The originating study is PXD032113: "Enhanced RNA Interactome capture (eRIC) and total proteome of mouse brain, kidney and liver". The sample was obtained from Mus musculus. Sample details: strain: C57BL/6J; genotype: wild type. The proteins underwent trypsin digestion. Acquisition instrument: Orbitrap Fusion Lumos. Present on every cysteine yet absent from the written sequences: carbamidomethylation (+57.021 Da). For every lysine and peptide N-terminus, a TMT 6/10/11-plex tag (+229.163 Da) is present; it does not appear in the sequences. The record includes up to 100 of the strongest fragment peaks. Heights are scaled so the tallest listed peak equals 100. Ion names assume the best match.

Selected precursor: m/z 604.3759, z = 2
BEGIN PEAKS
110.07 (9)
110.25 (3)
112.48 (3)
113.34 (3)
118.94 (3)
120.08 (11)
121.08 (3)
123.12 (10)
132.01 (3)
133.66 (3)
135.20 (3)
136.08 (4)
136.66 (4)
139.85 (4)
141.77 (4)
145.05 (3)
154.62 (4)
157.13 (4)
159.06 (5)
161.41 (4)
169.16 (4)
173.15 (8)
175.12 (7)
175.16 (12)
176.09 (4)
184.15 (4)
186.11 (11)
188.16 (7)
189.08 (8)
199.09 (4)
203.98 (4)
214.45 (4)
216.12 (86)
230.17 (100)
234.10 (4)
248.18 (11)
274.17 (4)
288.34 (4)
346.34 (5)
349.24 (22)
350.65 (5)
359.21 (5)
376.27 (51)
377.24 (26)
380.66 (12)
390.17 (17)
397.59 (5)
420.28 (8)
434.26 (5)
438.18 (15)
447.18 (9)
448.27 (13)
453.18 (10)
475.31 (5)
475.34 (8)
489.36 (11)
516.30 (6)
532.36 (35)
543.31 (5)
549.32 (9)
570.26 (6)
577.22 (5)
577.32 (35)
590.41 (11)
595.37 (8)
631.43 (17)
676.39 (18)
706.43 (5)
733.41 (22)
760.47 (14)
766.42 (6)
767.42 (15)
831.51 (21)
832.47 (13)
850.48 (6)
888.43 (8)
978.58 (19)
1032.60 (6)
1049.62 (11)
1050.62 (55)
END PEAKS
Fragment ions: imm F (120.08) | tag ion (230.17) | a(1)+ (349.24) | y(1)+ (376.27) | b(1)+ (377.24) | a(2)+ (420.28) | b(2)+ (448.27) | y(2)+ (475.34) | y(3)+ (532.36) | a(3)+ (549.32) | b(3)+ (577.32) | precursor-H2O++ (595.37) | y(4)+ (631.43) | b(4)+ (676.39) | b(5)+ (733.41) | y(5)+ (760.47) | y(6)+ (831.51) | b(6)+ (832.47)
Leading candidate: FAEVGVK
How sure: 99%
Molecular formula: C51[13C]8H96N10[15N]2O14
Monoisotopic mass: 1206.7378 Da
Source protein: Interferon-induced helicase C domain-containing protein 1 (Ifih1, Q8R5F7)
Location: 744-750
Taxon: Mus musculus
Observed mass: 1206.737 Da
Order not shown by the fragments: none